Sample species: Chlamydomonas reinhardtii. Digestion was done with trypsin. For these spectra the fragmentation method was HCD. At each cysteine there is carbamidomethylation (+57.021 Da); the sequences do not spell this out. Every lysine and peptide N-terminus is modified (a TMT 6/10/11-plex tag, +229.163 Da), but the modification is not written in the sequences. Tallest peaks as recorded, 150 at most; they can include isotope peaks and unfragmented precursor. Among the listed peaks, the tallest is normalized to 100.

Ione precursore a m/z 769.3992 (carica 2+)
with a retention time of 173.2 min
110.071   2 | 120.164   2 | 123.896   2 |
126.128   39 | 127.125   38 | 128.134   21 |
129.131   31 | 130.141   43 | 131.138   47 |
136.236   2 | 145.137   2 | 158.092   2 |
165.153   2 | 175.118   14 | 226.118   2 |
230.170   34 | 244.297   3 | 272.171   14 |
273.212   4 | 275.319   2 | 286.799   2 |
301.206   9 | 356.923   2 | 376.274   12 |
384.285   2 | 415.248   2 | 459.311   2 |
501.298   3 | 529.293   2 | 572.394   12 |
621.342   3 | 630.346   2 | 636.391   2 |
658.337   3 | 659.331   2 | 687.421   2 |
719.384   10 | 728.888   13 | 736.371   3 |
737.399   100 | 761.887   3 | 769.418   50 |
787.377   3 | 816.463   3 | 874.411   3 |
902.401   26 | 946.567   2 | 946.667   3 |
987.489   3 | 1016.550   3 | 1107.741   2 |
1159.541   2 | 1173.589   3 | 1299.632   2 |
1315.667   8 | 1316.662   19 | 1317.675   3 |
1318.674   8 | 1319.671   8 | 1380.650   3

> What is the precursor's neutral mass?
The neutral mass is 1536.784 Da, from (m/z − 1.00728) × 2.

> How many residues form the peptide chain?
It has 9 residues.

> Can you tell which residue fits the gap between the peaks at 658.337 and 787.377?
Measured gap 129.040 versus residue mass 129.043: a match to glutamate (E).

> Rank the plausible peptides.
* ANNEEDLM[+15.9949]K	firm

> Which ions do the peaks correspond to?
prec-CH4SO++ (737.399) | tag reporter (131.138) | tag reporter (130.141) | tag reporter (126.128) | tag reporter (127.125) | whole tag (230.170) | tag reporter (129.131) | b6 (902.401) | tag reporter (128.134) | y3-CH4SO (572.394) | y1 (376.274) | b1 (301.206) | a1 (273.212) | b5 (787.377) | y8-CH4SO (1173.589) | y5-CH4SO (816.463) | a3 (501.298) | b4 (658.337) | a6 (874.411) | y2-CH4SO (459.311) | b3 (529.293) | b2 (415.248) | y3 (636.391) | y4-CH4SO (687.421)